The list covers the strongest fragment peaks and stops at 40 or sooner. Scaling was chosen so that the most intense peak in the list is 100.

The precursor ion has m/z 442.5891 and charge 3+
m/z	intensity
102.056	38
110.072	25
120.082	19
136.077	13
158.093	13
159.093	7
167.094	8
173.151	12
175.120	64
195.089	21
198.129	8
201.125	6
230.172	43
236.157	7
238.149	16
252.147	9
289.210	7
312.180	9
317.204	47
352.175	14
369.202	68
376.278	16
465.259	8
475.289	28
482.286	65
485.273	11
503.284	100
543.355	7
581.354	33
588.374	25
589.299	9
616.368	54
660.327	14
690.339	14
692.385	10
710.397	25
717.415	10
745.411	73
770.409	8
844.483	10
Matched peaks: 175.120: y1; 312.180: y2; 369.202: y3; 482.286: y4; 581.354: y5; 710.397: y6; 317.204: b1; 503.284: b2; 616.368: b3; 745.411: b4; 844.483: b5; 158.093: y1-NH3; 352.175: y3-NH3; 465.259: y4-NH3; 692.385: y6-H2O; 485.273: b2-H2O; 289.210: a1; 475.289: a2; 588.374: a3; 717.415: a4; 167.094: internal-GH-CO; 195.089: internal-GH; 102.056: imm. E; 110.072: imm. H; 159.093: imm. W; 230.172: tag ion
Call: [TMT6plex]-SWIEVIGHR
Certainty: 0.99
PTMs: a TMT 6/10/11-plex tag on the N-terminus
Bond coverage: 8 of 8
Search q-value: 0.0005
Protein's organism: Cupriavidus necator
Residues the ladder does not order: none

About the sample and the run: Organism: Cupriavidus necator H16. Sample details: strain: H16; material: cells. Protease: trypsin. Measurements were performed with Q Exactive as the instrument. Fragments with a clear isotope pattern were recalculated as singly charged ions.